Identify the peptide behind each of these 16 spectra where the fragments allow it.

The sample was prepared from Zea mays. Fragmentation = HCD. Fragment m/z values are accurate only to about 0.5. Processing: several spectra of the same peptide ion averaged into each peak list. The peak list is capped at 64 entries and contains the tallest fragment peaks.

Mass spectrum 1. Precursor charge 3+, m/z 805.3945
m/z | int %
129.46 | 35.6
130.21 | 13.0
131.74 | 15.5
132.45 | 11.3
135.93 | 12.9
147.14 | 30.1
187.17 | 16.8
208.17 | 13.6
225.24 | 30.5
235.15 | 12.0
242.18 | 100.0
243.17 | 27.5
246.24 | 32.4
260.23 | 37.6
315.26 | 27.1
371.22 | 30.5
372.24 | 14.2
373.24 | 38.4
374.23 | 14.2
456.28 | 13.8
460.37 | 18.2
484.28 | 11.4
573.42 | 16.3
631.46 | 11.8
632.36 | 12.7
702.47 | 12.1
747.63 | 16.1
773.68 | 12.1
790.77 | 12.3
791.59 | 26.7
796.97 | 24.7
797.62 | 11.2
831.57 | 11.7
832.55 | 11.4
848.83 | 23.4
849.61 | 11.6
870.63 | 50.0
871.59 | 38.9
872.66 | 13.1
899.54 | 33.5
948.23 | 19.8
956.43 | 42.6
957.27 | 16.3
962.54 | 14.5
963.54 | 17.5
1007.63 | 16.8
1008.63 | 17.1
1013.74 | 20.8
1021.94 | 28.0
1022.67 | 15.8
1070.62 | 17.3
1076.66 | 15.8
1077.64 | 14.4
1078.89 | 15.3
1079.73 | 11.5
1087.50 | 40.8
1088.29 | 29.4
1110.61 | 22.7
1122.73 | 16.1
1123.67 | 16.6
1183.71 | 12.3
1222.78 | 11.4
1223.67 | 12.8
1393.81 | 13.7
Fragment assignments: 147.14 -> y1 | 260.23 -> y2 | 460.37 -> y4 | 573.42 -> y5 | 870.63 -> y8 | 1007.63 -> y9 | 1122.73 -> y10 | 747.63 -> y14(2+) | 848.83 -> y16(2+) | 956.43 -> y18(2+) | 1021.94 -> y19(2+) | 1087.50 -> y20(2+) | 242.18 -> b2 | 373.24 -> b3 | 1013.74 -> b19(2+) | 371.22 -> y3-H2O | 225.24 -> b2-NH3
Candidate peptides:
  LQMMNTDSTGNVDHPSILAELK (prob. 0.99)
Share of listed intensity explained: 41%

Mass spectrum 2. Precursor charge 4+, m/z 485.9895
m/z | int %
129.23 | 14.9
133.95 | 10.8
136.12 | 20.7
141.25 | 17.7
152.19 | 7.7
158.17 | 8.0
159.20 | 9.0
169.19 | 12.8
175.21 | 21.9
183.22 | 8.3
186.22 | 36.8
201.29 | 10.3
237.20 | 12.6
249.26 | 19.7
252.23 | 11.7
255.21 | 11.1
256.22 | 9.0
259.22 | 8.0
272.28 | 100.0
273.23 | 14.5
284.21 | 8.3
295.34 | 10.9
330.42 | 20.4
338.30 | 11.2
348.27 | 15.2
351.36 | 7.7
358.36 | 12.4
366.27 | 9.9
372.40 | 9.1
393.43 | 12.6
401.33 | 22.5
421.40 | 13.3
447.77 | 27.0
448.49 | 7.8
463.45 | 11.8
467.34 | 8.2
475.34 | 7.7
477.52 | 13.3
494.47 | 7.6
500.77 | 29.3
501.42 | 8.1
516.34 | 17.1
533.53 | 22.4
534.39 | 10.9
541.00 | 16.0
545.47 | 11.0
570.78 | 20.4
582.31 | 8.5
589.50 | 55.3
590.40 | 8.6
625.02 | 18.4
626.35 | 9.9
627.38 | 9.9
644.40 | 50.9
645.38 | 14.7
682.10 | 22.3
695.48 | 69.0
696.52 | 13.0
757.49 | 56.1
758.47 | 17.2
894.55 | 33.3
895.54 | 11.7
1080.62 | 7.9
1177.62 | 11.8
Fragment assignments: 175.21 -> y1 | 272.28 -> y2 | 401.33 -> y3 | 201.29 -> y3(2+) | 516.34 -> y4 | 644.40 -> y5 | 757.49 -> y6 | 894.55 -> y7 | 447.77 -> y7(2+) | 1080.62 -> y8 | 541.00 -> y8(2+) | 1177.62 -> y9 | 589.50 -> y9(2+) | 625.02 -> y10(2+) | 682.10 -> y11(2+) | 158.17 -> y1-NH3 | 255.21 -> y2-NH3 | 626.35 -> y5-H2O | 627.38 -> y5-NH3 | 186.22 -> a2 | 159.20 -> immonium W | 645.38 -> y5 13C | 758.47 -> y6 13C | 895.54 -> y7 13C
Candidate peptides:
  NVEVHNAPWHIQDEPR (prob. 0.99)
Share of listed intensity explained: 52%

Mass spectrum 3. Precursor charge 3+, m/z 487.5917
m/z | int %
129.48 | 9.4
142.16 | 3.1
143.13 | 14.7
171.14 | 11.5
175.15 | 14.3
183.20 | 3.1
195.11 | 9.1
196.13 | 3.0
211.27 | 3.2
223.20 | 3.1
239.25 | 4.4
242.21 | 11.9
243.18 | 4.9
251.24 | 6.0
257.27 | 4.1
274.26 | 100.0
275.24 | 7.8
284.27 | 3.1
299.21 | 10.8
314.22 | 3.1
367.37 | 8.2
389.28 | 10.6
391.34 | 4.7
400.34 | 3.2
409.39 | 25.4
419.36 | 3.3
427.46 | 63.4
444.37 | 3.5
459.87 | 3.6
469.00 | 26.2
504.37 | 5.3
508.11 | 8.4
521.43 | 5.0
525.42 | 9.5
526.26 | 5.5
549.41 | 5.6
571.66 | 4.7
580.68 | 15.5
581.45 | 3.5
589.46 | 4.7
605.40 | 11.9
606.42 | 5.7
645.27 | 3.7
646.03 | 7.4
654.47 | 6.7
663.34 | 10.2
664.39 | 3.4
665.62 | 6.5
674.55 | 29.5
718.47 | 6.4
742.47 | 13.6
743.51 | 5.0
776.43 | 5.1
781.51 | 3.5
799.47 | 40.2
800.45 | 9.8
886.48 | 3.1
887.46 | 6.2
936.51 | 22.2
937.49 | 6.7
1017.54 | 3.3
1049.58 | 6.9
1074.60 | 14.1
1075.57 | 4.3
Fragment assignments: 175.15 -> y1 | 274.26 -> y2 | 389.28 -> y3 | 195.11 -> y3(2+) | 504.37 -> y4 | 605.40 -> y5 | 742.47 -> y6 | 799.47 -> y7 | 400.34 -> y7(2+) | 936.51 -> y8 | 469.00 -> y8(2+) | 1049.58 -> y9 | 589.46 -> y10(2+) | 646.03 -> y11(2+) | 674.55 -> y12(2+) | 171.14 -> b2 | 284.27 -> b3 | 525.42 -> b5 | 257.27 -> y2-NH3 | 606.42 -> y5 13C | 743.51 -> y6 13C | 800.45 -> y7 13C | 937.49 -> y8 13C
Candidate peptides:
  LGLQLHGHTDDVR (prob. 0.99)
Share of listed intensity explained: 53%

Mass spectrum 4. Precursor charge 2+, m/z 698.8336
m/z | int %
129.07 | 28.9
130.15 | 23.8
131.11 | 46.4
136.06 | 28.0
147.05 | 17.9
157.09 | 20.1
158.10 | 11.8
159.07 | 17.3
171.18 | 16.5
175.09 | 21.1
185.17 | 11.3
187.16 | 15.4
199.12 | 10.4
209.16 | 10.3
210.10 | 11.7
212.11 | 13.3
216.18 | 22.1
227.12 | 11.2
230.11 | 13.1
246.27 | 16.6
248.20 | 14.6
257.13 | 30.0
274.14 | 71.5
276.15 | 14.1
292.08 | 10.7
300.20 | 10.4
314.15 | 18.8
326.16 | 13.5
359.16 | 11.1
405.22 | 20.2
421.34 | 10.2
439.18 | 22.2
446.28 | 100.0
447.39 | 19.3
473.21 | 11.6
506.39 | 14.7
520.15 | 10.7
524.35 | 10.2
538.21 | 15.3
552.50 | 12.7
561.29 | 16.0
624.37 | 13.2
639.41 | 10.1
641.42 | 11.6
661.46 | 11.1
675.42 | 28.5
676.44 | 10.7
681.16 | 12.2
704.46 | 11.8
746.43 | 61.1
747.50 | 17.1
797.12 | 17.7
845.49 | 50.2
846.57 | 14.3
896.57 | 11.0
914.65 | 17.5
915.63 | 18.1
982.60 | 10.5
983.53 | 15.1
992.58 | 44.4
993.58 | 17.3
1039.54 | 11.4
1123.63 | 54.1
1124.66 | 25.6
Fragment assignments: 147.05 -> y1 | 248.20 -> y2 | 446.28 -> y4 | 561.29 -> y5 | 675.42 -> y6 | 746.43 -> y7 | 845.49 -> y8 | 992.58 -> y9 | 1123.63 -> y10 | 274.14 -> b2 | 405.22 -> b3 | 704.46 -> b6-H2O | 246.27 -> a2 | 524.35 -> a4 | 447.39 -> y4 13C | 676.44 -> y6 13C | 747.50 -> y7 13C | 846.57 -> y8 13C | 993.58 -> y9 13C | 1124.66 -> y10 13C
Candidate peptides:
  LC[Carbamidomethyl]MFVANDPTTK (prob. 0.99)
Share of listed intensity explained: 47%

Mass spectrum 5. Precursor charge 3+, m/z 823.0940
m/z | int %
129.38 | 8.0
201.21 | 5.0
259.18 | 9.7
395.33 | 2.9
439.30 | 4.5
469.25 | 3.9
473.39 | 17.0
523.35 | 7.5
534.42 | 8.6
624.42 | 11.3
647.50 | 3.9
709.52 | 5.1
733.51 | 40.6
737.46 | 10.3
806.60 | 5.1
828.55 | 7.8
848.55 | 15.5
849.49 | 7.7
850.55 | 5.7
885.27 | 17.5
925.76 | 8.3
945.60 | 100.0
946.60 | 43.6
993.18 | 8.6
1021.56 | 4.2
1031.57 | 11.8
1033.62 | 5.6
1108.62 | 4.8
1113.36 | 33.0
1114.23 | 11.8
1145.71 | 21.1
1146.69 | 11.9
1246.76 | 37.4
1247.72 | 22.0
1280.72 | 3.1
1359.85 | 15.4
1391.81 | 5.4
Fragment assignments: 733.51 -> y7 | 848.55 -> y8 | 945.60 -> y9 | 473.39 -> y9(2+) | 1145.71 -> y11 | 1246.76 -> y12 | 1359.85 -> y13 | 885.27 -> y17(2+) | 1113.36 -> y21(2+) | 1108.62 -> b10 | 259.18 -> y2-NH3 | 925.76 -> y18-H2O(2+) | 1391.81 -> b13-H2O | 849.49 -> y8 13C | 946.60 -> y9 13C | 1146.69 -> y11 13C | 1247.72 -> y12 13C
Candidate peptides:
  LEELDVSANHLTSLPDSIGSLTR (prob. 0.90)
Share of listed intensity explained: 75%

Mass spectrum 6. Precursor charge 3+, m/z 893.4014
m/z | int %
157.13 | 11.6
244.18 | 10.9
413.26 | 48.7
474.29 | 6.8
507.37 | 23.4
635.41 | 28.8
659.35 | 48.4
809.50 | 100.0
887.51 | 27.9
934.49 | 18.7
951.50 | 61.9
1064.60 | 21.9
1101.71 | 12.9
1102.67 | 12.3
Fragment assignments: 507.37 -> y4 | 635.41 -> y6 | 951.50 -> y9 | 1064.60 -> y10 | 809.50 -> b7 | 244.18 -> y2-NH3 | 934.49 -> y9-NH3
Candidate peptides:
  LLHDC[Carbamidomethyl]GLPAEDMDFINSDGAVM[Oxidation]NK (prob. 0.60)
  anything else (prob. 0.40)

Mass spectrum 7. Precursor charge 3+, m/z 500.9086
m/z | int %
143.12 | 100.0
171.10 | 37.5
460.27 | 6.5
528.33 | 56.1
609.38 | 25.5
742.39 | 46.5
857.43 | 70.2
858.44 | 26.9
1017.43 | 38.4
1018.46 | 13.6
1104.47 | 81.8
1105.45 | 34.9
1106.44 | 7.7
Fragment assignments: 528.33 -> y4 | 742.39 -> y6 | 857.43 -> y7 | 1017.43 -> y8 | 1104.47 -> y9 | 609.38 -> y10(2+) or y5-H2O | 858.44 -> y7 13C | 1018.46 -> y8 13C | 1105.45 -> y9 13C
Candidate peptides:
  LLGISC[Carbamidomethyl]DDVESHR (prob. 0.99)
Share of listed intensity explained: 72%

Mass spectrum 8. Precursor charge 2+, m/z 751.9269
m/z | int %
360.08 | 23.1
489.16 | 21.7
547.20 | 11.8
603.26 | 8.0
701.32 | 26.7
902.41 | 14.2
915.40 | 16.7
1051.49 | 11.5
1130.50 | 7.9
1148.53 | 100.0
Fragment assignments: 547.20 -> y5 | 1051.49 -> y9 | 1148.53 -> y10 | 1130.50 -> y10-H2O
Candidate peptides:
  LLKPFDELVVDSK (prob. 0.90)
Share of listed intensity explained: 54%

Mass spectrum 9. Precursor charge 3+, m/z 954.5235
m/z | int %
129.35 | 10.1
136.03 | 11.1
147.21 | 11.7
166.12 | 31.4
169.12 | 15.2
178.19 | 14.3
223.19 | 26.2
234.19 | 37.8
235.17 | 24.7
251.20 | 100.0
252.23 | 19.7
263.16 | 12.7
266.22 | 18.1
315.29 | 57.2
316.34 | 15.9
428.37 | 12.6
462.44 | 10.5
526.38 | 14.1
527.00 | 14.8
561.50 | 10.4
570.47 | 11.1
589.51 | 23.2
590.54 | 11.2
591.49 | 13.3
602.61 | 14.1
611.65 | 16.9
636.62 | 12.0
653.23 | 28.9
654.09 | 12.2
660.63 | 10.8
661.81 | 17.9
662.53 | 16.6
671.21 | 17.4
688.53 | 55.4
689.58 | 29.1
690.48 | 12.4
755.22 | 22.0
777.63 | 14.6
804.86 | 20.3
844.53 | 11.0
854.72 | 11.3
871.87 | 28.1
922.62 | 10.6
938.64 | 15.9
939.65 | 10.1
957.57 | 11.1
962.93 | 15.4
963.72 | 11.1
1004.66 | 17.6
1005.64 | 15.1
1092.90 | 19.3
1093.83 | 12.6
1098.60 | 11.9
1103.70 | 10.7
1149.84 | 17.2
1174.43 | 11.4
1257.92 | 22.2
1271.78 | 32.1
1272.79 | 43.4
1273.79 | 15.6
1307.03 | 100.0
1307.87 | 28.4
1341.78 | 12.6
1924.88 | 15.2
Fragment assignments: 147.21 -> y1 | 315.29 -> y3 | 428.37 -> y4 | 777.63 -> y7 | 1004.66 -> y9 | 1103.70 -> y10 | 1271.78 -> y12 | 962.93 -> y18(2+) | 1257.92 -> y24(2+) | 251.20 -> b2 | 938.64 -> b9 | 844.53 -> b16(2+) | 653.23 -> b19(3+) | 223.19 -> a2 or b4(2+) | 136.03 -> immonium Y | 939.65 -> b9 13C
Candidate peptides:
  LHPPAPLLVPHESTTPAVVQGYEIPAK (prob. 0.90)
Share of listed intensity explained: 30%

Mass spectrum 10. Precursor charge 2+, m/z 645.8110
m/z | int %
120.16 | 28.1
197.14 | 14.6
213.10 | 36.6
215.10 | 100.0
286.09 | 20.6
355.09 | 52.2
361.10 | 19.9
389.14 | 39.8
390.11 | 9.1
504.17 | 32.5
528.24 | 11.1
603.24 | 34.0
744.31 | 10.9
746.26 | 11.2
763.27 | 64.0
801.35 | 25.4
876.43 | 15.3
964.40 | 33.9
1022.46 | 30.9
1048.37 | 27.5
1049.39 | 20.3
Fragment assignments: 389.14 -> y4 | 504.17 -> y5 | 603.24 -> y6 | 763.27 -> y7 | 1048.37 -> y9 | 528.24 -> b4 | 746.26 -> y7-NH3 | 215.10 -> a2 | 390.11 -> y4 13C | 1049.39 -> y9 13C
Candidate peptides:
  LEVWC[Carbamidomethyl]VDGNAK (prob. 0.99)
Share of listed intensity explained: 55%

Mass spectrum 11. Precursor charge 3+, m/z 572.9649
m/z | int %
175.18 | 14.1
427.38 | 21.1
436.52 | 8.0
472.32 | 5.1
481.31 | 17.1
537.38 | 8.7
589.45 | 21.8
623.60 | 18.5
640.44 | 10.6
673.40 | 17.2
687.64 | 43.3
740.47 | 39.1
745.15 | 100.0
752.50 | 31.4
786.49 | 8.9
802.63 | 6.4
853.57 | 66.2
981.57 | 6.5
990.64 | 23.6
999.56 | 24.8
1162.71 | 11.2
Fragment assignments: 589.45 -> y5 | 752.50 -> y6 | 853.57 -> y7 | 427.38 -> y7(2+) | 990.64 -> y8 | 1162.71 -> y10 | 745.15 -> y14(2+) | 802.63 -> y15(2+) | 472.32 -> y4-H2O | 623.60 -> y11-H2O(2+) | 687.64 -> y13-H2O(2+) | 537.38 -> b6-H2O or y9-H2O(2+)
Candidate peptides:
  LDPGATATHTYVLETK (prob. 0.90)
Share of listed intensity explained: 71%

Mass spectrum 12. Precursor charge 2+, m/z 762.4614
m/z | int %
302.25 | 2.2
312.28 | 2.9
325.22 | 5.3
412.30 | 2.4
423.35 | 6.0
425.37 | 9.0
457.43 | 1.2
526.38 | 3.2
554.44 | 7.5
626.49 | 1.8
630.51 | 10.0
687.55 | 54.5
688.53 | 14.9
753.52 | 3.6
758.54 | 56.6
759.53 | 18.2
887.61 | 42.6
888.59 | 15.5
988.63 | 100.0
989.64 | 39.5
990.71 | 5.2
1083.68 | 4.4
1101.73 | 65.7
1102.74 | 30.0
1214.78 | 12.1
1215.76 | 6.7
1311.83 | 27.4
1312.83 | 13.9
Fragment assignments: 630.51 -> y6 | 687.55 -> y7 | 758.54 -> y8 | 887.61 -> y9 | 988.63 -> y10 | 1101.73 -> y11 | 1214.78 -> y12 | 1311.83 -> y13 | 423.35 -> b4 | 1083.68 -> y11-H2O | 753.52 -> parent-H2O(2+) | 688.53 -> y7 13C | 759.53 -> y8 13C | 888.59 -> y9 13C | 989.64 -> y10 13C | 1102.74 -> y11 13C | 1215.76 -> y12 13C | 1312.83 -> y13 13C
Candidate peptides:
  LVPLLTEAGAIVTAR (prob. 0.99)
Share of listed intensity explained: 93%

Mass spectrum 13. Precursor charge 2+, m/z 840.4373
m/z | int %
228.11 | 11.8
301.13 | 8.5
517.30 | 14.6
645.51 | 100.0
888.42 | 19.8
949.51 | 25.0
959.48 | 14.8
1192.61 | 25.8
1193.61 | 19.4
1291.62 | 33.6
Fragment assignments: 517.30 -> y5 | 949.51 -> y9 | 1192.61 -> y12 | 645.51 -> y13(2+) | 1193.61 -> y12 13C
Candidate peptides:
  MASTPGVSATLFDALAK (prob. 0.90)
Share of listed intensity explained: 68%

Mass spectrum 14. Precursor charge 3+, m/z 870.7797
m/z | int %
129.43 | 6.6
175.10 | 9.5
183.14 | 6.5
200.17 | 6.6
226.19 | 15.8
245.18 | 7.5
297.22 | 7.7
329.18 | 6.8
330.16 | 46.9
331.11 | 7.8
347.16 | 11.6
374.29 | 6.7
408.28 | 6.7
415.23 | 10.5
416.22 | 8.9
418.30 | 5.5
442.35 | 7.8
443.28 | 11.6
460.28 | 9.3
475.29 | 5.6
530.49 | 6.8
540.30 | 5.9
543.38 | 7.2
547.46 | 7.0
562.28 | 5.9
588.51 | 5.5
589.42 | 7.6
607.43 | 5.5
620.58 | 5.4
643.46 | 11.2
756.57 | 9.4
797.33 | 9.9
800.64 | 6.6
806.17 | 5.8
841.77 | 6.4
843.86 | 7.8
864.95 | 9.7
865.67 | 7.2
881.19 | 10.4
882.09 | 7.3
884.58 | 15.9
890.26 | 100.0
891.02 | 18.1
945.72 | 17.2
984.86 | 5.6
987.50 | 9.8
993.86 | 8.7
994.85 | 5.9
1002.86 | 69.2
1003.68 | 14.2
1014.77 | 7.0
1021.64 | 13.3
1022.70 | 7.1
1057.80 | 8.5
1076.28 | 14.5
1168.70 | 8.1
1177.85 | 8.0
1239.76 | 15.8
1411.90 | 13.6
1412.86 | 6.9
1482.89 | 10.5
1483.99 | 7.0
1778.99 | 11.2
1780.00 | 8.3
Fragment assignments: 175.10 -> y1 | 530.49 -> y5 | 643.46 -> y6 | 756.57 -> y7 | 884.58 -> y8 | 1021.64 -> y9 | 1168.70 -> y10 | 1239.76 -> y11 | 1411.90 -> y13 | 1482.89 -> y14 | 806.17 -> y15(2+) | 841.77 -> y16(2+) | 1778.99 -> y17 | 890.26 -> y17(2+) | 1002.86 -> y19(2+) | 1076.28 -> y20(2+) | 200.17 -> b2 | 347.16 -> b3 | 460.28 -> b4 | 607.43 -> b5 | 881.19 -> y17-H2O(2+) | 183.14 -> b2-NH3 | 329.18 -> b3-H2O | 330.16 -> b3-NH3 | 442.35 -> b4-H2O | 443.28 -> b4-NH3 | 589.42 -> b5-H2O | 864.95 -> parent-H2O(3+) | 1022.70 -> y9 13C | 1412.86 -> y13 13C | 1483.99 -> y14 13C | 1780.00 -> y17 13C
Candidate peptides:
  QAM[Oxidation]LFPQPAQAGDAFHQILNGLAR (prob. 0.99)
Share of listed intensity explained: 65%

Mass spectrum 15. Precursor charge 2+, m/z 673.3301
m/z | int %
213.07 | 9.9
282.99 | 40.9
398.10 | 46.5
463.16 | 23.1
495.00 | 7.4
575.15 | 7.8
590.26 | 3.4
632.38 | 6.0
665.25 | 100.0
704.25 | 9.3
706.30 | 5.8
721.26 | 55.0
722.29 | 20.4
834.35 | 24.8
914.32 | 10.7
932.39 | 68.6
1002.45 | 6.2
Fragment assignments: 463.16 -> y3 | 721.26 -> y5 | 834.35 -> y6 | 1002.45 -> y8 | 575.15 -> y4-NH3 | 704.25 -> y5-NH3 | 914.32 -> y7-NH3 | 213.07 -> b2-NH3 | 398.10 -> b4-NH3 | 495.00 -> b5-NH3 | 665.25 -> parent-NH3(2+) | 722.29 -> y5 13C
Candidate peptides:
  QTNAPIEEC[Carbamidomethyl]RK (prob. 0.90)
Share of listed intensity explained: 72%

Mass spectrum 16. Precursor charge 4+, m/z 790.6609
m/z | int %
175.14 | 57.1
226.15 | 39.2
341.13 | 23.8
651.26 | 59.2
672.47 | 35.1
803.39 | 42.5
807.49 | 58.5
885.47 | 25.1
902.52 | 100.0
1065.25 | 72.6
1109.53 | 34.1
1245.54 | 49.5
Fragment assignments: 807.49 -> y7 | 1245.54 -> y11 | 803.39 -> y14(2+) | 902.52 -> b8 | 226.15 -> y2-H2O | 341.13 -> y3-H2O | 885.47 -> b8-NH3 | 175.14 -> a2
Candidate peptides:
  MAVLVQEMLQPDLSFVLHTISPVDHDPK (prob. 0.60)
  anything else (prob. 0.40)